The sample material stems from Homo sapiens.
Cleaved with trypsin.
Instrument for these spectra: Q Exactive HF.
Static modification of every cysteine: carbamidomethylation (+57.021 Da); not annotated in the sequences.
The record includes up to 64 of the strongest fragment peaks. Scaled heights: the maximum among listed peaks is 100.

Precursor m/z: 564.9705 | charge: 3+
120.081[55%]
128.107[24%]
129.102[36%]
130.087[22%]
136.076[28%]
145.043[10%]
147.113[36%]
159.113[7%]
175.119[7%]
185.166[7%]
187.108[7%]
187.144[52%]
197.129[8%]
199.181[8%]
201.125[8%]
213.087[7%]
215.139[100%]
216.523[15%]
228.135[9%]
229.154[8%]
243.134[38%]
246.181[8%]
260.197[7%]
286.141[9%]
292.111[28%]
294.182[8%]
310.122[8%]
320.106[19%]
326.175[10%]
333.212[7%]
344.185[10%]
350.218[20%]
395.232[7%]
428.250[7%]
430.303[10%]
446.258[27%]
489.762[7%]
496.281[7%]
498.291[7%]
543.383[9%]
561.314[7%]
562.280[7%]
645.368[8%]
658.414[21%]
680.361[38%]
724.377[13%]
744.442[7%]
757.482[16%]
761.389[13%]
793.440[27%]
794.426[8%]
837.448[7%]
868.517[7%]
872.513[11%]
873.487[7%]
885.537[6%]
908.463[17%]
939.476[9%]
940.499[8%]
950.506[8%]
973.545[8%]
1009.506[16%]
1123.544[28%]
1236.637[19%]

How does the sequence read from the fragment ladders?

Neutral precursor mass: 1691.890 Da, from m/z 564.9705 at charge 3+.

From the C-terminus, the y series, with water plus one proton (19.018) as its origin:
y1 147.113: +128.095 = K
y2 246.181: +99.068 = V
y3 333.212: +87.031 = S
y4 496.281: +163.069 = Y
y6 761.389: +265.108 = a gap that fits H + Q (order open)
y7 908.463: +147.074 = F
y8 1009.506: +101.043 = T
y9 1123.544: +114.038 = N
y10 1236.637: +113.093 = L/I
From the last y ion to the whole peptide (MH+): 456.26 = a gap that this step does not resolve

The b ladder begins at 1.007 (a proton) and is read from the N-terminus:
b2 243.134: +242.127 = a gap that fits E + L/I, or K + N (order open)
b3 344.185: +101.051 = T

Joining the ladders at b 344.185 and y 1236.637: 113.08 = L/I

These singly charged ions give only part of the sequence: [242.127]TLLNTF[265.108]YSVK. Leu and Ile weigh the same, so both are written L.

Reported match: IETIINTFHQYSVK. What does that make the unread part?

Gap 242.127 -> IE (242.127)
Gap 265.108 -> HQ (265.117)
Its calculated mass is 1691.888 Da, and the precursor gives 1691.890.

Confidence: confident, 99%
Fragment matches:
ion	m/z
immonium F	120.081
y1-18	129.102
y1-17	130.087
immonium Y	136.076
y1	147.113
internal-SV-28	159.113
internal-SV	187.108
a2	215.139
internal-IN	228.135
y2-17	229.154
b2	243.134
y2	246.181
b3-18	326.175
y3	333.212
b3	344.185
y4	496.281
y9(2+)	562.280
b12(2+)	724.377
y6	761.389
y7	908.463
y8	1009.506
y9	1123.544
y10	1236.637